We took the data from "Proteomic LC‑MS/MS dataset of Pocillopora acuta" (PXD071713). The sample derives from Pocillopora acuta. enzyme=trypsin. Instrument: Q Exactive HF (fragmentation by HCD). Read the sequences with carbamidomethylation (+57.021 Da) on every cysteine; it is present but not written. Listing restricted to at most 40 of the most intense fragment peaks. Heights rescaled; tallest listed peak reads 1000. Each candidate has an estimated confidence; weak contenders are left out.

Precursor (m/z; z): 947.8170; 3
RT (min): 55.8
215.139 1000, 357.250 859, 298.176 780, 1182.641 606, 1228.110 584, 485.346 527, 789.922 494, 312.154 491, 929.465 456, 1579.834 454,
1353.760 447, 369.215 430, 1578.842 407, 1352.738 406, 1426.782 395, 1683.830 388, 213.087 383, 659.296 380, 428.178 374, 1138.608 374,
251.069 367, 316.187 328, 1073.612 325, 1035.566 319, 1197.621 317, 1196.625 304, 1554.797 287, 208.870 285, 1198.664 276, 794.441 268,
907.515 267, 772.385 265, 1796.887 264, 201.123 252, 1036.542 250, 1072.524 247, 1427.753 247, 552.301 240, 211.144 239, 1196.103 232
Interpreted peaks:
m/z 357.250: y3
m/z 485.346: y4
m/z 1554.797: y12
m/z 1683.830: y13
m/z 1228.110: y20(2+)
m/z 215.139: b2
m/z 316.187: b3
m/z 1196.103: y20-CH4SO(2+)
m/z 298.176: b3-H2O
m/z 369.215: b4-H2O
m/z 312.154: int(PDV)
Proposed sequence: TLTAPDVFEALEEM(+15.99)EFEQFIKPLK, good
Modified residues: oxidation on M14; Elemental formula: C131H201N27O41S; Calculated monoisotopic mass: 2840.4194 Da; Mass error: +3.4 ppm; Protein: DNA polymerase epsilon subunit 3 (PMEA_00020270, A0AAU9XB90); Position in protein: 63-86; Order not shown by the fragments: T1-L2, P5-L11, E13-I20, P22-K24